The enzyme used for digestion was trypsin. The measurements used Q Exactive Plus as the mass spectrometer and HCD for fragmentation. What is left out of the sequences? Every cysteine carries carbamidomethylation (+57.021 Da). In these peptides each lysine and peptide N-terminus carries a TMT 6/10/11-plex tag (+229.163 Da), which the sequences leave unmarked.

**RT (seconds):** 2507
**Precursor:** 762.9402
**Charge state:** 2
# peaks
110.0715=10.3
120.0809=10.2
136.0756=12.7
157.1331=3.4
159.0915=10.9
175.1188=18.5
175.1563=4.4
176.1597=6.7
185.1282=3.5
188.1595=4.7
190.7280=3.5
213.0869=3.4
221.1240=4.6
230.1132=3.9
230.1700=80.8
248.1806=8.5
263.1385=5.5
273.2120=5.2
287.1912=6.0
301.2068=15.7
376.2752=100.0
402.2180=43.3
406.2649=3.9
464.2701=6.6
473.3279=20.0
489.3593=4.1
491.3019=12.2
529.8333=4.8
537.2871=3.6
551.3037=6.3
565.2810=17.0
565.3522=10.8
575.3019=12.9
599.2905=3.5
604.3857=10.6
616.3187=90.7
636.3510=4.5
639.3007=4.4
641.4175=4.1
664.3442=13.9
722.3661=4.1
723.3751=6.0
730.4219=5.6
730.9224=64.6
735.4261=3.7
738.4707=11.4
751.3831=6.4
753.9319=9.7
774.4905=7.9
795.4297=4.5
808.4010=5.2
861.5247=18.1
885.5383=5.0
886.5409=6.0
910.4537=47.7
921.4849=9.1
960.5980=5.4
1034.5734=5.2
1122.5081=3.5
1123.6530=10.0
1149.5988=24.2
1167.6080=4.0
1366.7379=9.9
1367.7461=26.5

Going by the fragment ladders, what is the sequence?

Precursor m/z = 762.9402, charge = 2+, neutral mass = 1523.866 Da.

y ladder from the C-terminus, baseline water + proton = 19.018:
y1 376.2752: +357.2574 = K(+229.16)
y2 491.3019: +115.0267 = D
y3 604.3857: +113.0838 = L/I
y5 774.4905: +170.1048 = a gap that may be A + V, or G + L/I (this step gives no order)
y6 861.5247: +87.0342 = S
y7 960.5980: +99.0733 = V
y8 1123.6530: +163.0550 = Y
End of the y ladder to MH+: 401.22 = a gap that may be D + G, after taking off the terminal +229.16 (this step gives no order)

In the b series, reading runs from the N-terminus and begins at a proton (1.007):
b1 287.1912: +286.1839 = G with the terminal +229.16
b2 402.2180: +115.0268 = D
b3 565.2810: +163.0630 = Y
b4 664.3442: +99.0632 = V
b5 751.3831: +87.0389 = S
b6 808.4010: +57.0179 = G
b7 921.4849: +113.0839 = L/I
b8 1034.5734: +113.0885 = L/I
b9 1149.5988: +115.0254 = D
From the last b ion to the whole peptide (MH+, less water): 357.26 = K(+229.16)

Assigned peptide GDYVSGLLDK, theoretical mass 1523.860 Da. The mass differences alone cannot distinguish L from I.

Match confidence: high, 99%
Fragment matches: 136.0756 [imm(Y)], 230.1700 [intact tag], 287.1912 [b1], 376.2752 [y1], 402.2180 [b2], 491.3019 [y2], 537.2871 [a3], 565.2810 [b3], 604.3857 [y3], 636.3510 [a4], 664.3442 [b4], 751.3831 [b5], 753.9319 [parent-H2O++], 774.4905 [y5], 808.4010 [b6], 861.5247 [y6], 921.4849 [b7], 960.5980 [y7], 1034.5734 [b8], 1123.6530 [y8], 1149.5988 [b9]
Further peaks fit a co-eluting peptide: AYSLMDPSWAR, charge 2, m/z 763.39; its peaks: 175.1188 [y1], 464.2701 [b2], 551.3037 [b3], 616.3187 [y5], 795.4297 [b5], 910.4537 [b6]